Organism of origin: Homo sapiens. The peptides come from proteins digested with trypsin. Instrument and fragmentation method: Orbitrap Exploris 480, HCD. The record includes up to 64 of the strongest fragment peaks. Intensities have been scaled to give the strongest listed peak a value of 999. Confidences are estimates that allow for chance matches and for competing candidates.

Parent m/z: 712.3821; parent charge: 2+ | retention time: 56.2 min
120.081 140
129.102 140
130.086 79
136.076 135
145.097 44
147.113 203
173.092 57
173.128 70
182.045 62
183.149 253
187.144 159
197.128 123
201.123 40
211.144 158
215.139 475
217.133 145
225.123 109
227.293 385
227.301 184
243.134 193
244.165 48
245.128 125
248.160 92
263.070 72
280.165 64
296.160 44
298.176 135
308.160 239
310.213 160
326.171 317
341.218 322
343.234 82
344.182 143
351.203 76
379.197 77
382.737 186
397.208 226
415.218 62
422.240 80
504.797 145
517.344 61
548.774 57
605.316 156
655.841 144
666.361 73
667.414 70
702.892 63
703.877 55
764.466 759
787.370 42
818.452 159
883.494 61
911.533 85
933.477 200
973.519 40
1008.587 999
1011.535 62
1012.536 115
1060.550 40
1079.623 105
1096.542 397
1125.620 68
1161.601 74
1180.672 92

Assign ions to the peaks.
- 129.102: y1-18
- 130.086: y1-17
- 136.076: imm Y
- 147.113: y1
- 187.144: a2
- 197.128: b2-18
- 215.139: b2
- 248.160: y2
- 310.213: b3-18
- 343.234: y3-18
- 517.344: y4
- 548.774: y8^2+
- 605.316: y9^2+
- 655.841: y10^2+
- 818.452: y6
- 933.477: y7
- 1096.542: y8

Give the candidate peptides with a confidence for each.
LTIYDWDRLTK - confident, 99%

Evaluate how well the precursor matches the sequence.
Computed m/z 712.3826, giving -0.7 ppm error.